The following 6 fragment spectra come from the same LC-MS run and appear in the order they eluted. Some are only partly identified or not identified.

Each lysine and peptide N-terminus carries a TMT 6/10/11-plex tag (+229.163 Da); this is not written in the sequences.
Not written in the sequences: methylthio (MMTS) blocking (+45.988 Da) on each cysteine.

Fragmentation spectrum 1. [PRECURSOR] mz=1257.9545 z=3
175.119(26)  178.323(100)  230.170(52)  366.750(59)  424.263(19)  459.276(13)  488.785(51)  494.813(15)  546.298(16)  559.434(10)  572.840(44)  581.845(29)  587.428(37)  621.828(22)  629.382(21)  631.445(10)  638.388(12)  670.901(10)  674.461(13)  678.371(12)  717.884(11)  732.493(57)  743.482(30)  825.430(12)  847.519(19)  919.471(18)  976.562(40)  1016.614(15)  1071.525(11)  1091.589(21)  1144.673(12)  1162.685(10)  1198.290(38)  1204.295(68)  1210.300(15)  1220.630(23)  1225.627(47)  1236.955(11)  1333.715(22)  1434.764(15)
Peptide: KSS(+79.97)SSVQLM(+15.99)ESSESTNTTIEDEDTKVR (confidence 0.40) or KSSSS(+79.97)VQLM(+15.99)ESSESTNTTIEDEDTKVR (confidence 0.30) or KSSS(+79.97)SVQLM(+15.99)ESSESTNTTIEDEDTKVR (confidence 0.25)
Assignments, assuming the first:
175.119(26) [y(1)]  178.323(100) [?]  230.170(52) [whole tag]  366.750(59) [y(4)²⁺]  424.263(19) [y(5)²⁺]  459.276(13) [b(5)-H3PO4²⁺]  488.785(51) [y(6)²⁺]  494.813(15) [?]  546.298(16) [y(7)²⁺]  559.434(10) [a(1)]  572.840(44) [b(7)-H3PO4²⁺]  581.845(29) [?]  587.428(37) [b(1)]  621.828(22) [b(7)²⁺]  629.382(21) [b(8)-H3PO4²⁺]  631.445(10) [y(3)]  638.388(12) [?]  670.901(10) [?]  674.461(13) [b(2)]  678.371(12) [b(8)²⁺]  717.884(11) [y(10)²⁺]  732.493(57) [y(4)]  743.482(30) [b(3)-H3PO4]  825.430(12) [y(12)²⁺]  847.519(19) [y(5)]  919.471(18) [y(14)²⁺]  976.562(40) [y(6)]  1016.614(15) [b(6)-H3PO4]  1071.525(11) [?]  1091.589(21) [y(7)]  1144.673(12) [b(7)-H3PO4]  1162.685(10) [?]  1198.290(38) [?]  1204.295(68) [?]  1210.300(15) [?]  1220.630(23) [y(8)]  1225.627(47) [b(7)-NH3]  1236.955(11) [?]  1333.715(22) [y(9)]  1434.764(15) [y(10)]

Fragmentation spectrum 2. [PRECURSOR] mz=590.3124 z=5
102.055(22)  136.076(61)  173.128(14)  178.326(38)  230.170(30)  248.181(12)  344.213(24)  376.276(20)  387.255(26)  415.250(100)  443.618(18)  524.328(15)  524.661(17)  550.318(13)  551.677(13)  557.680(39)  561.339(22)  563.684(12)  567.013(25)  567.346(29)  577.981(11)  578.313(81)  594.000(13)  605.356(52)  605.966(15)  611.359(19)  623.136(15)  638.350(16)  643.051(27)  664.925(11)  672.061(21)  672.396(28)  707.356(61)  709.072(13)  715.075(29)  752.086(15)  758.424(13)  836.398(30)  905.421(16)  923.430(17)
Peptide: NAYEESLDQLET(+79.97)LKRENK (confidence 0.90)
Assignments:
102.055(22) [Imm-E]  136.076(61) [Imm-Y]  173.128(14) [?]  178.326(38) [?]  230.170(30) [whole tag]  248.181(12) [?]  344.213(24) [b(1)]  376.276(20) [y(1)]  387.255(26) [a(2)]  415.250(100) [b(2)]  443.618(18) [?]  524.328(15) [?]  524.661(17) [?]  550.318(13) [a(3)]  551.677(13) [?]  557.680(39) [?]  561.339(22) [?]  563.684(12) [?]  567.013(25) [?]  567.346(29) [?]  577.981(11) [?]  578.313(81) [b(3)]  594.000(13) [?]  605.356(52) [?]  605.966(15) [?]  611.359(19) [?]  623.136(15) [?]  638.350(16) [?]  643.051(27) [?]  664.925(11) [y(7)-H3PO4²⁺]  672.061(21) [?]  672.396(28) [?]  707.356(61) [b(4)]  709.072(13) [?]  715.075(29) [?]  752.086(15) [?]  758.424(13) [?]  836.398(30) [b(5)]  905.421(16) [b(6)-H2O]  923.430(17) [b(6)]

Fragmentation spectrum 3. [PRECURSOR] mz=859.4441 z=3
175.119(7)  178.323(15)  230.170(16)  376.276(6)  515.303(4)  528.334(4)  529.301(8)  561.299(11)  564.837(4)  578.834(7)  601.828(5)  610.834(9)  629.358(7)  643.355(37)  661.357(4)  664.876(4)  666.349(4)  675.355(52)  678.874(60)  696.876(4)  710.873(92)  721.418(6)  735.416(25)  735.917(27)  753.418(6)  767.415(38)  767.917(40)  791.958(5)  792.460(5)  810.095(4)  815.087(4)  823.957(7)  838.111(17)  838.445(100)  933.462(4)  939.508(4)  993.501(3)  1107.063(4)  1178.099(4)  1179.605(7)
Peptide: ANLM(+15.99)QAEIEELRASLEQTER (confidence 0.90)
Assignments:
175.119(7) [y(1)]  178.323(15) [?]  230.170(16) [whole tag]  376.276(6) [?]  515.303(4) [?]  528.334(4) [b(3)]  529.301(8) [?]  561.299(11) [?]  564.837(4) [?]  578.834(7) [?]  601.828(5) [y(10)²⁺]  610.834(9) [?]  629.358(7) [?]  643.355(37) [?]  661.357(4) [?]  664.876(4) [?]  666.349(4) [y(11)²⁺]  675.355(52) [?]  678.874(60) [?]  696.876(4) [?]  710.873(92) [?]  721.418(6) [?]  735.416(25) [?]  735.917(27) [?]  753.418(6) [?]  767.415(38) [?]  767.917(40) [?]  791.958(5) [?]  792.460(5) [?]  810.095(4) [?]  815.087(4) [?]  823.957(7) [?]  838.111(17) [precursor-CH4SO³⁺]  838.445(100) [?]  933.462(4) [y(8)]  939.508(4) [b(7)-CH4SO]  993.501(3) [?]  1107.063(4) [?]  1178.099(4) [?]  1179.605(7) [?]

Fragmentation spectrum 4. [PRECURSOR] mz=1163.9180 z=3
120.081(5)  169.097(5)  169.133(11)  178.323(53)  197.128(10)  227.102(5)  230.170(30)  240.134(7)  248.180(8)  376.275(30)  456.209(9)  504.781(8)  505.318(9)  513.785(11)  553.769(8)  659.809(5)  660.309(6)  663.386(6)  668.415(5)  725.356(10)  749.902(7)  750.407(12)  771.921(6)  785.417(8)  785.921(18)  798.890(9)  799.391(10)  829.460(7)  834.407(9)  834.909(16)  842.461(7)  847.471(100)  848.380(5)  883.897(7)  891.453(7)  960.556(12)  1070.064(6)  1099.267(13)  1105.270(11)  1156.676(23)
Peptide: RRGS(+79.97)GS(+79.97)VDETLFALPAASEPVIPSSAEK (confidence 0.50) or RRGS(+79.97)GSVDET(+79.97)LFALPAASEPVIPSSAEK (confidence 0.25) or RRGSGS(+79.97)VDET(+79.97)LFALPAASEPVIPSSAEK (confidence 0.15)
Assignments, assuming the first:
120.081(5) [Imm-F]  169.097(5) [PA internal]  169.133(11) [PV-CO internal]  178.323(53) [?]  197.128(10) [PV internal]  227.102(5) [EP internal]  230.170(30) [whole tag]  240.134(7) [PAA internal]  248.180(8) [?]  376.275(30) [y(1)]  456.209(9) [PAASE internal]  504.781(8) [?]  505.318(9) [y(2)]  513.785(11) [?]  553.769(8) [b(8)-H3PO4²⁺]  659.809(5) [?]  660.309(6) [?]  663.386(6) [y(4)]  668.415(5) [b(4)-H3PO4]  725.356(10) [b(11)-H3PO4²⁺]  749.902(7) [?]  750.407(12) [?]  771.921(6) [?]  785.417(8) [?]  785.921(18) [?]  798.890(9) [b(12)-H3PO4²⁺]  799.391(10) [b(12)-H3PO4²⁺+i]  829.460(7) [y(6)-H2O]  834.407(9) [b(13)-H3PO4²⁺]  834.909(16) [b(13)-H3PO4²⁺+i]  842.461(7) [?]  847.471(100) [y(6)]  848.380(5) [?]  883.897(7) [?]  891.453(7) [?]  960.556(12) [y(7)]  1070.064(6) [?]  1099.267(13) [?]  1105.270(11) [?]  1156.676(23) [y(9)]

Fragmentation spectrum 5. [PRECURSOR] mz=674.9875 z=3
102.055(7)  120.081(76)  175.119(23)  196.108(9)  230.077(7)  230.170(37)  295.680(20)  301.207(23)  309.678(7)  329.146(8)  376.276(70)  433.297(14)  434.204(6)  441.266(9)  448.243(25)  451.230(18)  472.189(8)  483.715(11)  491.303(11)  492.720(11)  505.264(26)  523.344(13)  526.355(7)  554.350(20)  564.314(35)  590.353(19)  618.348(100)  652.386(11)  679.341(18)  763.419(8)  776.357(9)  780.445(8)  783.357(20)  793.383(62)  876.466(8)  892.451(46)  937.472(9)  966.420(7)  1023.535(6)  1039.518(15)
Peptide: AT(+79.97)GIMNSFVNDIFER (confidence 0.99)
Assignments:
102.055(7) [Imm-E]  120.081(76) [Imm-F]  175.119(23) [y(1)]  196.108(9) [?]  230.077(7) [ND internal]  230.170(37) [whole tag]  295.680(20) [?]  301.207(23) [b(1)]  309.678(7) [?]  329.146(8) [VND internal]  376.276(70) [?]  433.297(14) [?]  434.204(6) [y(3)-NH3]  441.266(9) [b(3)-H3PO4]  448.243(25) [?]  451.230(18) [y(3)]  472.189(8) [?]  483.715(11) [?]  491.303(11) [?]  492.720(11) [?]  505.264(26) [?]  523.344(13) [?]  526.355(7) [?]  554.350(20) [b(4)-H3PO4]  564.314(35) [y(4)]  590.353(19) [?]  618.348(100) [?]  652.386(11) [?]  679.341(18) [y(5)]  763.419(8) [?]  776.357(9) [y(6)-NH3]  780.445(8) [?]  783.357(20) [?]  793.383(62) [y(6)]  876.466(8) [?]  892.451(46) [y(7)]  937.472(9) [?]  966.420(7) [?]  1023.535(6) [?]  1039.518(15) [y(8)]

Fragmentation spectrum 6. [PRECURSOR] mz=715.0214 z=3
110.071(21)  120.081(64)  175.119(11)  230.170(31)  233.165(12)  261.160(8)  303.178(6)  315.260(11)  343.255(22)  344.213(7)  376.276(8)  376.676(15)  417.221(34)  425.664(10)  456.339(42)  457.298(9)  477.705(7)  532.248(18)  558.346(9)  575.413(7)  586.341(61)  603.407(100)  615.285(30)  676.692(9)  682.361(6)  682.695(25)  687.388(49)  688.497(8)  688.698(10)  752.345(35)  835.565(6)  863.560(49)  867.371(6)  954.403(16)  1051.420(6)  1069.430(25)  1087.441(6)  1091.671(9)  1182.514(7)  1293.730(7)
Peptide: ILFIFIDSDHT(+79.97)DNQR (confidence 0.99)
Assignments:
110.071(21) [Imm-H]  120.081(64) [Imm-F]  175.119(11) [y(1)]  230.170(31) [whole tag]  233.165(12) [LF-CO internal]  261.160(8) [LF internal]  303.178(6) [y(2)]  315.260(11) [a(1)]  343.255(22) [b(1)]  344.213(7) [?]  376.276(8) [?]  376.676(15) [y(6)-H3PO4²⁺]  417.221(34) [y(3)]  425.664(10) [y(6)²⁺]  456.339(42) [b(2)]  457.298(9) [?]  477.705(7) [y(8)-H3PO4²⁺]  532.248(18) [y(4)]  558.346(9) [?]  575.413(7) [a(3)]  586.341(61) [?]  603.407(100) [b(3)]  615.285(30) [y(5)-H3PO4]  676.692(9) [?]  682.361(6) [precursor-H3PO4³⁺]  682.695(25) [?]  687.388(49) [?]  688.497(8) [?]  688.698(10) [?]  752.345(35) [y(6)-H3PO4]  835.565(6) [a(5)]  863.560(49) [b(5)]  867.371(6) [y(7)-H3PO4]  954.403(16) [y(8)-H3PO4]  1051.420(6) [?]  1069.430(25) [y(9)-H3PO4]  1087.441(6) [?]  1091.671(9) [b(7)]  1182.514(7) [y(10)-H3PO4]  1293.730(7) [b(9)]

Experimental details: In terms of species, the sample is from Mus musculus. Sample conditions: strain: C57BL/6J; material: quadriceps muscle; extract: TiO2 phosphopeptide enrichment (acetyl-lysine flow-through); sex: male; mixed groups: young, aged, aged + Corylin, pooled reference. Protease: trypsin. Source instrument: Orbitrap Fusion Lumos.